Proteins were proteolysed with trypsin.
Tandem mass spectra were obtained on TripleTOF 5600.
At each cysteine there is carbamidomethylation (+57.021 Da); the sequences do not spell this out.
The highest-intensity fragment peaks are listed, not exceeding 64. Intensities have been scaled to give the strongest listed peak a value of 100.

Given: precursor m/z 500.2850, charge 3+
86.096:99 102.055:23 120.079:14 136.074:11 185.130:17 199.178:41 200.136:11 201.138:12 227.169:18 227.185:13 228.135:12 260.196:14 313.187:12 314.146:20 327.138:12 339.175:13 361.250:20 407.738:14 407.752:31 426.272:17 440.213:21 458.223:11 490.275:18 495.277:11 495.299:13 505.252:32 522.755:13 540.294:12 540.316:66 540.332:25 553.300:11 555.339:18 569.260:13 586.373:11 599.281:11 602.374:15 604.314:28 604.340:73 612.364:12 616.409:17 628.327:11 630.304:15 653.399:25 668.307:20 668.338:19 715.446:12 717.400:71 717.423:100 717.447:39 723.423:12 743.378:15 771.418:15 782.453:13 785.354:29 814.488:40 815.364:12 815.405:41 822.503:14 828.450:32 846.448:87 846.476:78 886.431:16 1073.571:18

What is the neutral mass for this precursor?
1497.833 Da, where the mass equals 3 times (m/z − 1.00728).

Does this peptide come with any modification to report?
None.

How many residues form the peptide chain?
Peptide length = 13 residues.

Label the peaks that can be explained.
260.196 y2
361.250 y3
604.340 y5
717.423 y6
846.448 y7
1073.571 y9
426.272 b4
540.316 b5
653.399 b6
782.453 b7
828.450 y7-H2O
628.327 y11-NH3^2+
199.178 a2
313.187 internal IAQ
314.146 internal AQN
458.223 internal LNET
86.096 L/I immonium
102.055 E immonium

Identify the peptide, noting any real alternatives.
LIAQNLELNETIK (prob. 0.99)